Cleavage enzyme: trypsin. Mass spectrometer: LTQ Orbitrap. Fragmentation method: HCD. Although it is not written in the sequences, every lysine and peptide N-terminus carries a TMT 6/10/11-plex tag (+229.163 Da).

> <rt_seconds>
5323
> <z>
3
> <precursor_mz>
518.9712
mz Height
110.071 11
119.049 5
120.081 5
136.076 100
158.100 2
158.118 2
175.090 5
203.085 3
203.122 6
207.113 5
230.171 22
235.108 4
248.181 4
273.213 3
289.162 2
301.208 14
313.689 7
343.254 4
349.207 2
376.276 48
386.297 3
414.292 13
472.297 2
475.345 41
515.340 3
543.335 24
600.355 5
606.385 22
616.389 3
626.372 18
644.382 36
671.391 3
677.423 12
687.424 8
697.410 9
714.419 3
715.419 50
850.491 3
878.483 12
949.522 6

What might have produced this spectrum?
AIETAYAMVK
Match confidence: 99%

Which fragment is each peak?
136.076 -> immonium Y, 175.090 -> AM-CO internal, 203.085 -> AM internal, 207.113 -> AY-CO internal, 230.171 -> intact tag, 235.108 -> AY internal, 273.213 -> a1, 301.208 -> b1, 376.276 -> y1, 386.297 -> a2, 414.292 -> b2, 475.345 -> y2, 515.340 -> a3, 543.335 -> b3, 606.385 -> y3, 616.389 -> a4, 626.372 -> b4-H2O, 644.382 -> b4, 677.423 -> y4, 687.424 -> a5, 697.410 -> b5-H2O, 715.419 -> b5, 850.491 -> a6, 878.483 -> b6, 949.522 -> b7

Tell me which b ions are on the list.
b1, b2, b3, b4, b5, b6 and b7.